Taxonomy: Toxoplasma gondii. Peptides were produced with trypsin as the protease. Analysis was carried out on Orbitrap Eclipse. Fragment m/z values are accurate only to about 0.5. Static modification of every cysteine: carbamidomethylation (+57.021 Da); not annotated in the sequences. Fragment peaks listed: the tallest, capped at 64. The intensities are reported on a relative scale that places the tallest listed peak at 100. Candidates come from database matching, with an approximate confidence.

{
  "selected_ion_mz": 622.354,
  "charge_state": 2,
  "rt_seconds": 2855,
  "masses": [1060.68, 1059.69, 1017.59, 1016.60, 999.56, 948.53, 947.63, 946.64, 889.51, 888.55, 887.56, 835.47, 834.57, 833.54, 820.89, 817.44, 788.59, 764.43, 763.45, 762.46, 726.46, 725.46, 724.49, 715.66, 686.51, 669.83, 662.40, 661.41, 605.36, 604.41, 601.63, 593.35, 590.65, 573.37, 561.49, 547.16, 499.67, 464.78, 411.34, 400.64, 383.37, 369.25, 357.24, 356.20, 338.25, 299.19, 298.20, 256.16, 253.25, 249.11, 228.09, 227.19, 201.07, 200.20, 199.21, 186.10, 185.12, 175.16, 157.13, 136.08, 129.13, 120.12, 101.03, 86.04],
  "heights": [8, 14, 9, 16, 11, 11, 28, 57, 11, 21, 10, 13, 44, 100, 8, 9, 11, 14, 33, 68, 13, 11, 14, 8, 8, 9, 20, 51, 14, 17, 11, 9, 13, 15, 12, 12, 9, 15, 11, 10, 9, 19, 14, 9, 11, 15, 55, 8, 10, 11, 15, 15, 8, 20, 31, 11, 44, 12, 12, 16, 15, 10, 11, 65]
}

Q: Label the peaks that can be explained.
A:
* 175.16 = y1
* 604.41 = y6
* 661.41 = y7
* 762.46 = y8
* 833.54 = y9
* 946.64 = y10
* 1059.69 = y11
* 185.12 = b2
* 298.20 = b3
* 411.34 = b4
* 383.37 = a4
* 157.13 = a2 or y1-H2O
* 662.40 = y7 13C
* 763.45 = y8 13C
* 834.57 = y9 13C
* 947.63 = y10 13C
* 1060.68 = y11 13C

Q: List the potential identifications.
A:
#1 LAIIATGGVESGR, probability 99%

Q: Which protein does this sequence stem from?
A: Dihydroorotate dehydrogenase (quinone), mitochondrial (TGME49_210790, A0A125YJK1), residues 512 to 524.

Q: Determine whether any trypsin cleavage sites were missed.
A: Count: 0.